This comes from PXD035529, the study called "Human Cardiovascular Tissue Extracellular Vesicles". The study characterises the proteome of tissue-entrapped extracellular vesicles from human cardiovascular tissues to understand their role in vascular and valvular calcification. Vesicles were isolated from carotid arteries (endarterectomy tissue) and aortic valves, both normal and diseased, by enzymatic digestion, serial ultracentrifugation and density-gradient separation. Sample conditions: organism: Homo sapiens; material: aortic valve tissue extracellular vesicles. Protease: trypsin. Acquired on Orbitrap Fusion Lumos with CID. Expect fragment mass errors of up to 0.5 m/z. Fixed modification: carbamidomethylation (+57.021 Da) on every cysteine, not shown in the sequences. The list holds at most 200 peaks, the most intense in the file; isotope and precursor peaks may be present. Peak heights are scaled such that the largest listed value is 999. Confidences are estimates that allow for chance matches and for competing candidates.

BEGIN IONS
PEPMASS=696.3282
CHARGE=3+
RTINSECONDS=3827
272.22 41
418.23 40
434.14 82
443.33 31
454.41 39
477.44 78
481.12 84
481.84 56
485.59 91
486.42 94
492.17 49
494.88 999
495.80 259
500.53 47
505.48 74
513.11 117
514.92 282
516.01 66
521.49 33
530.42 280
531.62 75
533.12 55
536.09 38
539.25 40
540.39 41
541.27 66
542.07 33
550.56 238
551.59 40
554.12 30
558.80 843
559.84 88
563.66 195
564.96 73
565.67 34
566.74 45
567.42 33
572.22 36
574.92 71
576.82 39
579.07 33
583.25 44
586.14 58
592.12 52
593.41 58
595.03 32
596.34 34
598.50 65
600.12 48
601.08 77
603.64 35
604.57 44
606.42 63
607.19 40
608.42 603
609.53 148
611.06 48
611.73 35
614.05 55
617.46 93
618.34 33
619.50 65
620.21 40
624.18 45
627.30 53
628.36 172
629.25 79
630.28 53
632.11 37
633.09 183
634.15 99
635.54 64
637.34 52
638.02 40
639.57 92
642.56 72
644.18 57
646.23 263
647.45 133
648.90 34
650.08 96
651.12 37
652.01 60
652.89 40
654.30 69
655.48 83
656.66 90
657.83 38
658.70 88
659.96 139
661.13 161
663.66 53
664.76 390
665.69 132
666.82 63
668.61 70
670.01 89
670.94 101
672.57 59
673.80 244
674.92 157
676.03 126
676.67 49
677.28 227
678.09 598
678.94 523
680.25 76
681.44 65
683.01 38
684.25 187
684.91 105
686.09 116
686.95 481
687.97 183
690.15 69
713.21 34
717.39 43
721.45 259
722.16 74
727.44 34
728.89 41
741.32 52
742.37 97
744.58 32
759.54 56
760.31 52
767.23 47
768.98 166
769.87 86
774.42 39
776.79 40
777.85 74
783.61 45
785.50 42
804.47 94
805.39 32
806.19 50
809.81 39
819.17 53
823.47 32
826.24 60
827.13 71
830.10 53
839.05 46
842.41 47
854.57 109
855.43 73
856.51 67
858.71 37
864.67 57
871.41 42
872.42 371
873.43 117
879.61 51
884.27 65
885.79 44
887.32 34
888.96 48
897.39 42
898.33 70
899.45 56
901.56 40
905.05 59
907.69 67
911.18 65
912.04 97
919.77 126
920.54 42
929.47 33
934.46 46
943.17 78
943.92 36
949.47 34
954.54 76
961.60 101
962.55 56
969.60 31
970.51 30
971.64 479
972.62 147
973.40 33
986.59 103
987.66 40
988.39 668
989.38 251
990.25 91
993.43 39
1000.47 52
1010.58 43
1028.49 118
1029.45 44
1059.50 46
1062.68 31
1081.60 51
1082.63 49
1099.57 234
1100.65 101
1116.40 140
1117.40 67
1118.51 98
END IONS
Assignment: DSNTDILLVGAPM[Oxidation]YM[Oxidation]GTEK (confidence 0.99)
Mods: oxidation on M13 and oxidation on M15
Theoretical neutral mass: 2085.9599 Da
Error: +1.4 ppm
Share of listed intensity explained: 31%
Stretches of unproven order: S2-T4, D5-I6, P12-M15, G16-K19
Ions assigned: {"434.14": "y4", "988.39": "y8", "494.88": "y8²⁺", "1059.50": "y9", "530.42": "y9²⁺", "1116.40": "y10", "558.80": "y10²⁺", "608.42": "y11²⁺", "664.76": "y12²⁺", "721.45": "y13²⁺", "986.59": "y18²⁺", "418.23": "b4", "646.23": "b6", "872.42": "b8", "486.42": "b9²⁺", "1028.49": "b10", "514.92": "b10²⁺", "1099.57": "b11", "873.43": "b8 13C", "989.38": "y8 13C", "1029.45": "b10 13C", "1100.65": "b11 13C", "1117.40": "y10 13C"}